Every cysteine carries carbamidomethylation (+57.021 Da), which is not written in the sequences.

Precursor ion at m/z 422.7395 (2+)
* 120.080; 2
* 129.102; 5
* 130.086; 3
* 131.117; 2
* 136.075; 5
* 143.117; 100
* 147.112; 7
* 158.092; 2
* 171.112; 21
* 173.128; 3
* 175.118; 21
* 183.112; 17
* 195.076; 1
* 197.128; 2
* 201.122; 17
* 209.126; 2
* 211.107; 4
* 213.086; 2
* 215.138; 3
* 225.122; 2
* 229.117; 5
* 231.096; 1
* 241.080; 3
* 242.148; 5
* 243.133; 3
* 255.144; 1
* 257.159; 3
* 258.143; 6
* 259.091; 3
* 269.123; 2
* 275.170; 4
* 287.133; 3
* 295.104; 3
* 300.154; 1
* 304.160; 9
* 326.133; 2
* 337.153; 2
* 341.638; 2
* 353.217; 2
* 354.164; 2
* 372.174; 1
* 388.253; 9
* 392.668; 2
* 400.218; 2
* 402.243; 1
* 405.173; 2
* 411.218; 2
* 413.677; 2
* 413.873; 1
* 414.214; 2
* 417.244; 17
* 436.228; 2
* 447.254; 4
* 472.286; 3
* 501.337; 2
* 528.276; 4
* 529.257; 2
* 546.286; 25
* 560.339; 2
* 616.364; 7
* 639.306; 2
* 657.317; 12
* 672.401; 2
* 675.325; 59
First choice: EVDILQK
Reliability: 90%
Calculated monoisotopic mass: 843.4702 Da
Precursor mass error: -6.8 ppm
Share of listed intensity explained: 17%
Bond coverage: 5 of 6
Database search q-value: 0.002
Source protein: Phosphorylase b kinase gamma catalytic chain, skeletal muscle/heart isoform (Phkg1, P07934)
Residues: 74-80
Neutral mass: 843.464 Da
Order not shown by the fragments: E1-V2
Annotated peaks: y1-18 129.102; y1-17 130.086; y1 147.112; a2 201.122; b2-18 211.107; b2 229.117; y2-18 257.159; y2-17 258.143; y2 275.170; b3-18 326.133; y3 388.253; y4 501.337; y5 616.364

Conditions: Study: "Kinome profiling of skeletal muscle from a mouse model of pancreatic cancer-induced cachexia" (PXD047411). This sample is of Mus musculus origin. Sample details: strain: C57BL/6J; material: quadriceps muscle; extract: multiplexed kinase inhibitor bead enrichment. The peptides come from proteins digested with trypsin. MS2 spectra: HCD, acquired on Q Exactive HF.